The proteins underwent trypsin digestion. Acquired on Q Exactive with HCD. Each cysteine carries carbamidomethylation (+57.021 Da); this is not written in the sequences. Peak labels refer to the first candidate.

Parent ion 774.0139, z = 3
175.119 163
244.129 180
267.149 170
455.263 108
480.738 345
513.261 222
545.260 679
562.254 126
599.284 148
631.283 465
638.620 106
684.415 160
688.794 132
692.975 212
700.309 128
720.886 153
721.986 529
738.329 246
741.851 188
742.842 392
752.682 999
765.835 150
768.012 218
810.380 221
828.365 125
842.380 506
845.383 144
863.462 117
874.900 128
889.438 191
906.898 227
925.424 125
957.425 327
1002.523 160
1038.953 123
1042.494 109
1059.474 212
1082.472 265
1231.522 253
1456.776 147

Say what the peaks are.
175.119 [y1], 244.129 [b3], 480.738 [y9^2], 513.261 [y10-64^2], 545.260 [y10^2], 599.284 [y12-64^2], 631.283 [y12^2], 688.794 [y13^2], 692.975 [y19^3], 721.986 [y20^3], 738.329 [y14^2], 752.682 [precursor-64^3], 768.012 [precursor-18^3], 810.380 [y16-64^2], 842.380 [y16^2], 845.383 [b8], 874.900 [y17-64^2], 906.898 [y17^2], 925.424 [y18-64^2], 957.425 [y18^2], 1038.953 [y19^2], 1059.474 [b10], 1082.472 [y20^2], 1231.522 [b12]

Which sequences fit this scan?
GVSYTEHAVDGDEPGRDAM(ox)AAR
Conf.: near certain, 99%
Other possibilities: none